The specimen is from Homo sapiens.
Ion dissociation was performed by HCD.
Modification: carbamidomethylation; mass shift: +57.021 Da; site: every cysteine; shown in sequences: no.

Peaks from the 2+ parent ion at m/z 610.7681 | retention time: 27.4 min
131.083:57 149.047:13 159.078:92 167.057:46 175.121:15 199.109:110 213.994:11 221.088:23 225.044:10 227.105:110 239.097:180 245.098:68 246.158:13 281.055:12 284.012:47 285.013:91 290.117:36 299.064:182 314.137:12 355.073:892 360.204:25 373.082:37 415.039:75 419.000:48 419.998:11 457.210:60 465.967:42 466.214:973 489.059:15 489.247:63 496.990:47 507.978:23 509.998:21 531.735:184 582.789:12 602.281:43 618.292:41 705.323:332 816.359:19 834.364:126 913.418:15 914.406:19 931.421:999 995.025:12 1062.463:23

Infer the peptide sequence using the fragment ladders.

Since the precursor at m/z 610.7681 has charge 2+, its neutral mass is 1219.522 Da.

Series: y; read from: C-terminus; start: water plus a proton (19.018):
y1 175.121: +156.103 = R
y2 246.158: +71.037 = A
y3 360.204: +114.046 = N
y4 489.247: +129.043 = E
y5 618.292: +129.045 = E
y6 705.323: +87.031 = S
y7 834.364: +129.041 = E
y8 931.421: +97.057 = P
y9 1062.463: +131.042 = M
Remaining mass between the last y ion and MH+: 158.07 = a mass that would fit A + S, or G + T

b series (read from the N-terminus; start 1.007, a proton):
b2 159.078: +158.071 = a mass that would fit A + S, or G + T
b3 290.117: +131.039 = M

Putting the steps together: <158.071>MPESEENAR. This is not a full sequence.

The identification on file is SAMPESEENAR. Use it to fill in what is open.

Gap 158.071 -> SA (158.069)
The peptide's calculated mass is 1219.514 Da.

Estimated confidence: near certain, 99%
Ion assignments:
175.12 → y1 +R
246.16 → y2 +A
360.20 → y3 +N
489.25 → y4 +E
618.29 → y5 +E
705.32 → y6 +S
834.36 → y7 +E
931.42 → y8 +P
466.21 → y8(2+)
1062.46 → y9 +M
531.74 → y9(2+)
159.08 → b2 +SA
290.12 → b3 +M
816.36 → y7-H2O
913.42 → y8-H2O
457.21 → y8-H2O(2+)
131.08 → a2
199.11 → internal PE-CO
227.11 → internal PE
314.14 → internal PES